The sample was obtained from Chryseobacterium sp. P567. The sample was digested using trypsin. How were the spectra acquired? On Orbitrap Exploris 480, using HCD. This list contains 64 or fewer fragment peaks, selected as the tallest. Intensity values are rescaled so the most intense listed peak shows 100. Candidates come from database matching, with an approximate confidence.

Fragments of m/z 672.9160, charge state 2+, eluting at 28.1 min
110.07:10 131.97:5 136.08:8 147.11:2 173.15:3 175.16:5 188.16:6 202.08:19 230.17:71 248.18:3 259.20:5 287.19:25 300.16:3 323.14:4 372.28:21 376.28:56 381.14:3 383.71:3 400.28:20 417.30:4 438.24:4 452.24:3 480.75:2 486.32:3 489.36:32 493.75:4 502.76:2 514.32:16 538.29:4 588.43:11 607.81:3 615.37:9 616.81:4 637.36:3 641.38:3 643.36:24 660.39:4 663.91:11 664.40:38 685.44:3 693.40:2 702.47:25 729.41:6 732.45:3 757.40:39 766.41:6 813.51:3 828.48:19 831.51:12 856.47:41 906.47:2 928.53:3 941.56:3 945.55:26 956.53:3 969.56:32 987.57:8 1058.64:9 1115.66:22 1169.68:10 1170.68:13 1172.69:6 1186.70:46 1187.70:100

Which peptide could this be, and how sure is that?
(tmt)-GINQ(deam)NVLK(tmt), confident, 99%

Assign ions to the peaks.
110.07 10 ?
131.97 5 ?
136.08 8 ?
147.11 2 ?
173.15 3 ?
175.16 5 ?
188.16 6 ?
202.08 19 ?
230.17 71 cleaved tag
248.18 3 ?
259.20 5 a1
287.19 25 b1
300.16 3 ?
323.14 4 ?
372.28 21 a2
376.28 56 y1
381.14 3 ?
383.71 3 ?
400.28 20 b2
417.30 4 ?
438.24 4 ?
452.24 3 ?
480.75 2 ?
486.32 3 a3
489.36 32 y2
493.75 4 ?
502.76 2 ?
514.32 16 b3
538.29 4 ?
588.43 11 y3
607.81 3 ?
615.37 9 a4
616.81 4 ?
637.36 3 ?
641.38 3 ?
643.36 24 b4
660.39 4 ?
663.91 11 prec-18(2+)
664.40 38 prec-17(2+)
685.44 3 y4-17
693.40 2 ?
702.47 25 y4
729.41 6 a5
732.45 3 ?
757.40 39 b5
766.41 6 ?
813.51 3 ?
828.48 19 a6
831.51 12 y5
856.47 41 b6
906.47 2 ?
928.53 3 y6-17
941.56 3 a7
945.55 26 y6
956.53 3 ?
969.56 32 b7
987.57 8 ?
1058.64 9 y7
1115.66 22 ?
1169.68 10 ?
1170.68 13 ?
1172.69 6 ?
1186.70 46 ?
1187.70 100 ?

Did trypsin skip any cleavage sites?
No, none.

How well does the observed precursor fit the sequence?
Compared with the calculated m/z (672.9162), the error amounts to -0.3 ppm.

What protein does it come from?
OmpA family protein (EU348_05920, A0A411DK54, Chryseobacterium indologenes), residues 438 to 445.

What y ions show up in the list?
y1, y2, y3, y4, y5, y6 and y7.